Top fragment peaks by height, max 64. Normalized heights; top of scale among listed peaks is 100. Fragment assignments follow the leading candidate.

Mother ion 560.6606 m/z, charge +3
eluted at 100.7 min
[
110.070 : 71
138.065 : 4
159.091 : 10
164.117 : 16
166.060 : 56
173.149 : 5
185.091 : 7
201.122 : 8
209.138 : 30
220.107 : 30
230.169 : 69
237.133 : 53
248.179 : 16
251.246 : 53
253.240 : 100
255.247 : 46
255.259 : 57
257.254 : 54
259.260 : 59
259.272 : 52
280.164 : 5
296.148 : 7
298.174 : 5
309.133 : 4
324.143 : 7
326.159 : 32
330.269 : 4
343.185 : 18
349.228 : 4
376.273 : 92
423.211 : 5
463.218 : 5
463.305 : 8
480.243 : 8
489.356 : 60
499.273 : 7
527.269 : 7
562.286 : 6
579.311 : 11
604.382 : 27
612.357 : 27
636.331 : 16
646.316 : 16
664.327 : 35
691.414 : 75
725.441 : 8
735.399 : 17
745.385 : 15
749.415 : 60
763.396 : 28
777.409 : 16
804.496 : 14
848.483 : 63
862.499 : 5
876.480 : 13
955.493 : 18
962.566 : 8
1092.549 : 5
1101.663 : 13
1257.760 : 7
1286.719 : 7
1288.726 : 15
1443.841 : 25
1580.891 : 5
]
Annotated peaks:
- y1, 376.273
- y2, 489.356
- y3, 604.382
- y4, 691.414
- y5, 804.496
- y8, 1101.663
- y9, 1257.760
- y10, 1443.841
- y11, 1580.891
- b2, 237.133
- b3, 423.211
- b4, 579.311
- b6, 763.396
- b7, 876.480
- b4-NH3, 562.286
- b6-H2O, 745.385
- a2, 209.138
- a6, 735.399
- a7, 848.483
- PSI-H2O internal, 280.164
- PSI internal, 298.174
- HWR internal, 480.243
- WRPS internal, 527.269
- immonium H, 110.070
- immonium W, 159.091
- intact tag, 230.169
Peptide call: VHWRPSIISDLK(+229.16) (prob. 0.99)
PTMs: a TMT 6/10/11-plex tag on K12; Calculated monoisotopic mass: 1678.9722 Da; Cleavages seen: 10 of 11; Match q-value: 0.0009; Measured neutral mass: 1678.960 Da

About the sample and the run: The biological material was derived from Mytilus galloprovincialis. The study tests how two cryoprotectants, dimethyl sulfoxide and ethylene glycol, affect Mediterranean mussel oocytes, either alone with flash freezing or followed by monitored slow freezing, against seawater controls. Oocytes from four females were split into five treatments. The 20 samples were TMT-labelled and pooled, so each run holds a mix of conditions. Conditions of this sample: material: oocytes; multiplexed conditions: seawater control, DMSO 1.5 M, ethylene glycol 1.5 M, each cryoprotectant with flash freezing or monitored slow freezing; fraction: 7. Protein digestion was performed with trypsin. For these measurements the instrument was LTQ Orbitrap Elite.